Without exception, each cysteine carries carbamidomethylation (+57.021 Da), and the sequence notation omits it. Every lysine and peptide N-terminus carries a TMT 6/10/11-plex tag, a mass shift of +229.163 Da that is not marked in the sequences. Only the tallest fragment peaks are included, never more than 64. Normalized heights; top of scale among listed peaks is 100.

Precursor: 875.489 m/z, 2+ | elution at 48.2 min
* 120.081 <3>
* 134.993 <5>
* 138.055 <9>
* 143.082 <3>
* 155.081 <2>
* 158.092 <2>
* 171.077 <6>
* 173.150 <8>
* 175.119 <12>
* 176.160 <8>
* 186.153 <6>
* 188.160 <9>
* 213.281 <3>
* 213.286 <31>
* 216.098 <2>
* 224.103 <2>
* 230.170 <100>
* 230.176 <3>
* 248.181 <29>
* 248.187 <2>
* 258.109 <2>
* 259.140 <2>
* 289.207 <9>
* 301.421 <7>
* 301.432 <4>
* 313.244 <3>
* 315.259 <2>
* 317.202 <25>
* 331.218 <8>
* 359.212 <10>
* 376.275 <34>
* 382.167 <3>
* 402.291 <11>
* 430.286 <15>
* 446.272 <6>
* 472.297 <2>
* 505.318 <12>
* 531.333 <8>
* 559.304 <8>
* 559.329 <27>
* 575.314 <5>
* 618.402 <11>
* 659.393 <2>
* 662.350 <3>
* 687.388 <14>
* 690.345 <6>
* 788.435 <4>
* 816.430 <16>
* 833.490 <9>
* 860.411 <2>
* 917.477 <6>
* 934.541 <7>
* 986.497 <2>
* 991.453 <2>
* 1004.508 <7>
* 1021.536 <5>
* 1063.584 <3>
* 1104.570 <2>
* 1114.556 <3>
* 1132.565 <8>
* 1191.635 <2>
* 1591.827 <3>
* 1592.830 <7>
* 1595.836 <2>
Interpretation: SLEQETSQLEK
Assignment confidence: 99%
Elemental formula: C69[13C]8H130N16[15N]2O27
Matched intensity: 59%
Cleavages seen: 10 of 10
Residues whose order the peaks leave open: none
Peak annotations: 230.170 is whole tag, 289.207 is a1, 317.202 is b1, 376.275 is y1, 402.291 is a2, 430.286 is b2, 505.318 is y2, 531.333 is a3, 559.329 is b3, 618.402 is y3, 659.393 is a4, 687.388 is b4, 788.435 is a5, 816.430 is b5, 833.490 is y5, 917.477 is b6, 934.541 is y6, 986.497 is b7-H2O, 1004.508 is b7, 1063.584 is y7, 1104.570 is a8, 1114.556 is b8-H2O, 1132.565 is b8, 1191.635 is y8

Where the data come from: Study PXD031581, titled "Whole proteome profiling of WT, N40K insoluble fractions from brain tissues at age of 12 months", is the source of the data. The analysed material came from Mus musculus. Sample conditions: run type: fraction series; material: hippocampus; time: 12 months of age; extract: RIPA-insoluble fraction (8 M urea, 2% SDS); tmt mix: wild type and N40K transgenic; fraction: 29. The proteins had been digested by trypsin. Peptides were fragmented with HCD and the spectra were recorded on Q Exactive HF.